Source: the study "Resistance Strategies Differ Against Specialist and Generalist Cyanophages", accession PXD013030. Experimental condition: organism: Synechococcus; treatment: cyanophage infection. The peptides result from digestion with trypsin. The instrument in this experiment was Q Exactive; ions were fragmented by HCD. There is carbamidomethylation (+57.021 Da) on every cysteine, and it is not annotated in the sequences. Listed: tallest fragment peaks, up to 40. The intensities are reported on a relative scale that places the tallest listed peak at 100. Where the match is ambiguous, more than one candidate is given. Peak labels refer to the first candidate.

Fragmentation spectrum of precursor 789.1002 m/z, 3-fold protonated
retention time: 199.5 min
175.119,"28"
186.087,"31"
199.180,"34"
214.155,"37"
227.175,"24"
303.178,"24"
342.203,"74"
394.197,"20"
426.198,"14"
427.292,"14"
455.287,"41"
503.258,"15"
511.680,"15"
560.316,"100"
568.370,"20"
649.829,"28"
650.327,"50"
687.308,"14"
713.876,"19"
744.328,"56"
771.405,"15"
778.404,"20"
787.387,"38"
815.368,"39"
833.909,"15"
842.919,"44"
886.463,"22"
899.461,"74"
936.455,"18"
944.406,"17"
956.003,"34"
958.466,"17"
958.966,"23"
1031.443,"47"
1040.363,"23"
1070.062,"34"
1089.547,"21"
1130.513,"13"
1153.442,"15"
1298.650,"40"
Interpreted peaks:
175.119 y1 +R
303.178 y2 +Q
503.258 y4 +AE
650.327 y5 +F
787.387 y6 +H
394.197 y6^2
1298.650 y11
649.829 y11^2
713.876 y12^2 +K
778.404 y13^2 +E
842.919 y14^2 +E
899.461 y15^2 +L
956.003 y16^2 +L
1070.062 y18^2 +DL
227.175 b2 +LL
342.203 b3 +D
455.287 b4 +L
568.370 b5 +L
833.909 y14-H2O^2
199.180 a2
427.292 a4
Possible identities:
1. LLDLLLEEKPDSIVHFAEQR, 0.99
Elemental formula: C107H173N27O33
Share of listed intensity explained: 56%
Backbone bonds with an ion: 13 of 19
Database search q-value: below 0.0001
Observed mass: 2364.279 Da